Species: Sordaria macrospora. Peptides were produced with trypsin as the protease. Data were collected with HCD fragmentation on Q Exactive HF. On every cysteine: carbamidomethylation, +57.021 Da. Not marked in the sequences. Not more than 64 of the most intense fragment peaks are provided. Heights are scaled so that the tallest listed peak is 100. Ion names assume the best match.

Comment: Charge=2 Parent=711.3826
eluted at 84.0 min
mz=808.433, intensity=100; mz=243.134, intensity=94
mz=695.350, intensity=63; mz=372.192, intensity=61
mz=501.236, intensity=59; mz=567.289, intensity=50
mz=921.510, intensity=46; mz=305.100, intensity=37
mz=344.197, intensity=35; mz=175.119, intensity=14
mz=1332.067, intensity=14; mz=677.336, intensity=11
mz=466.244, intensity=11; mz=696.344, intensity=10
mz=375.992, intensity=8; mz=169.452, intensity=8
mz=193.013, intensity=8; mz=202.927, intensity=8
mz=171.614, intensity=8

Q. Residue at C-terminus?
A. Arginine, written R.

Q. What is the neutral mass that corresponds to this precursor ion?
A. 1420.751 Da. Working: subtract the proton mass 1.00728 from the m/z, then multiply by 2.

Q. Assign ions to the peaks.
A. y6 (808.43), int LE (243.13), y5 (695.35), b3 (372.19), b4 (501.24), y4 (567.29), y7 (921.51), a3 (344.20), y1 (175.12), y5-H2O (677.34), y3 (466.24)

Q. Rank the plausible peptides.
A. (pyro)-QFLEILQTYQR (highly likely, 90%)

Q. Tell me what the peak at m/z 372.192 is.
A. The ion b3 gives the peak at m/z 372.192; it corresponds to the first 3 residues (QFL), charge 1+.

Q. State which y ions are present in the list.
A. y1, y3, y4, y5, y6 and y7.